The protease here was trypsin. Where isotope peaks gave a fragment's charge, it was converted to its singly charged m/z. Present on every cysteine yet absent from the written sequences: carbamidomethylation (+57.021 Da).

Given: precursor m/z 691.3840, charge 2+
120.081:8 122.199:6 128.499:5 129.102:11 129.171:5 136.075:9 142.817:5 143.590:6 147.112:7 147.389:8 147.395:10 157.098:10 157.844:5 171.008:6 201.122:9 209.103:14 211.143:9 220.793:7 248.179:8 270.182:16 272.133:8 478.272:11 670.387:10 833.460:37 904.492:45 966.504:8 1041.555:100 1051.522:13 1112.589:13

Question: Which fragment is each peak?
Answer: 147.112 (y(1)) | 833.460 (y(8)) | 904.492 (y(9)) | 1041.555 (y(10)) | 1112.589 (y(11)) | 157.098 (b(1)) | 270.182 (b(2)) | 478.272 (b(4)) | 1051.522 (b(10)) | 201.122 (y(2)-NH3) | 129.102 (a(1)) | 209.103 (int AH)

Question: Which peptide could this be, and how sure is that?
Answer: [Carbamyl]-LIAHAGSLMNLAK (85%)